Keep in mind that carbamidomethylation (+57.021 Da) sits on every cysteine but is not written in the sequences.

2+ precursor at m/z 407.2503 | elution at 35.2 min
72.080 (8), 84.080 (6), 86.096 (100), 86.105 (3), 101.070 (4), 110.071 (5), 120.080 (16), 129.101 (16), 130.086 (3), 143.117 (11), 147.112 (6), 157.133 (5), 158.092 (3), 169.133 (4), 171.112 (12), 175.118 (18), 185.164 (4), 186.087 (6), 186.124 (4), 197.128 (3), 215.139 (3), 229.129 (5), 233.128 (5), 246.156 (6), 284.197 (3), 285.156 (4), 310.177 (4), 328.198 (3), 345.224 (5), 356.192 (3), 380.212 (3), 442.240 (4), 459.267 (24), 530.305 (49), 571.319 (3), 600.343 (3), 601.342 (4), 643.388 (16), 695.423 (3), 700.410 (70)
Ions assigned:
175.118	y1
246.156	y2
345.224	y3
459.267	y4
530.305	y5
643.388	y6
700.410	y7
171.112	b2
284.197	b3
158.092	y1-NH3
229.129	y2-NH3
328.198	y3-NH3
442.240	y4-NH3
143.117	a2
186.087	int(AN)
285.156	int(ANV)
356.192	int(GLAN)
72.080	imm. V
86.096	imm. L/I
Peptide: LGLANVAR (prob. 99%)
Mods: none | Monoisotopic mass: 812.4868 Da | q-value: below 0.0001 | Protein match: Adenylate cyclase, putative (TGME49_270865, S8EYF2) | Organism: Toxoplasma gondii | Precursor neutral mass: 812.486 Da | Residues the ladder does not order: none

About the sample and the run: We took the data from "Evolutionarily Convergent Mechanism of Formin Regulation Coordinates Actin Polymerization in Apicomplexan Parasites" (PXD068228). Taxonomy: Toxoplasma gondii ME49. Conditions of this sample: strain: ME49; extract: in-gel tryptic digest. Digestion: trypsin. The instrument used was Orbitrap Eclipse.